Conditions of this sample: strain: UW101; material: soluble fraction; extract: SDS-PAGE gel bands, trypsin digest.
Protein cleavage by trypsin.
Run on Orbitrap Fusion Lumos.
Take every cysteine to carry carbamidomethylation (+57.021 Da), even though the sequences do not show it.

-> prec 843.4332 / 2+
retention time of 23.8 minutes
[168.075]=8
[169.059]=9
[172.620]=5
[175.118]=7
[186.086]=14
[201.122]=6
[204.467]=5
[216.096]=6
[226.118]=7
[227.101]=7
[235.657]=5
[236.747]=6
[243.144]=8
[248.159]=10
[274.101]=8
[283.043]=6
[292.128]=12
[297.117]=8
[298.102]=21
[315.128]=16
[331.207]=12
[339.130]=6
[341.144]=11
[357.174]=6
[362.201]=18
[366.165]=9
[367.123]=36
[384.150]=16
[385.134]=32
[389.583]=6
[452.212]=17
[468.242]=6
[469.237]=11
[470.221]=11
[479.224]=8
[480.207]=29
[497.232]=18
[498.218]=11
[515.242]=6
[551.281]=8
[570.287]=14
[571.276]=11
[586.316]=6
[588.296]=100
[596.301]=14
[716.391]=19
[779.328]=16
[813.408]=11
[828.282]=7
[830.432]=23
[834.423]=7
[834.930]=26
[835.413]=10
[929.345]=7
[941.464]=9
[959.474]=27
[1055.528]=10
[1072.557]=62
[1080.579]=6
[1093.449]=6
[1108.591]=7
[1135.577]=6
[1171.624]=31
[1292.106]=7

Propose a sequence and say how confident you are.
QGESLVLENKPENTK (99%)

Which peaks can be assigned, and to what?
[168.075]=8 b2-H2O+
[169.059]=9 b2-NH3+
[172.620]=5 ?
[175.118]=7 ?
[186.086]=14 b2+
[201.122]=6 internal SL
[204.467]=5 ?
[216.096]=6 internal NT
[226.118]=7 ?
[227.101]=7 internal PE
[235.657]=5 ?
[236.747]=6 ?
[243.144]=8 internal NK
[248.159]=10 y2+
[274.101]=8 internal GES
[283.043]=6 ?
[292.128]=12 ?
[297.117]=8 b3-H2O+
[298.102]=21 b3-NH3+
[315.128]=16 b3+
[331.207]=12 ?
[339.130]=6 ?
[341.144]=11 internal PEN
[357.174]=6 internal LEN
[362.201]=18 y3+
[366.165]=9 ?
[367.123]=36 ?
[384.150]=16 b4-H2O+
[385.134]=32 b4-NH3+
[389.583]=6 ?
[452.212]=17 ?
[468.242]=6 ?
[469.237]=11 internal ENKP
[470.221]=11 ?
[479.224]=8 ?
[480.207]=29 ?
[497.232]=18 b5-H2O+
[498.218]=11 b5-NH3+
[515.242]=6 b5+
[551.281]=8 ?
[570.287]=14 y5-H2O+
[571.276]=11 ?
[586.316]=6 y10++
[588.296]=100 y5+
[596.301]=14 b6-H2O+
[716.391]=19 y6+
[779.328]=16 ?
[813.408]=11 y7-NH3+
[828.282]=7 ?
[830.432]=23 y7+
[834.423]=7 p-H2O++
[834.930]=26 ?
[835.413]=10 ?
[929.345]=7 ?
[941.464]=9 y8-H2O+
[959.474]=27 y8+
[1055.528]=10 y9-NH3+
[1072.557]=62 y9+
[1080.579]=6 ?
[1093.449]=6 ?
[1108.591]=7 ?
[1135.577]=6 ?
[1171.624]=31 y10+
[1292.106]=7 ?

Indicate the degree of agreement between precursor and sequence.
The error is -6.7 ppm, given a calculated m/z of 843.4389.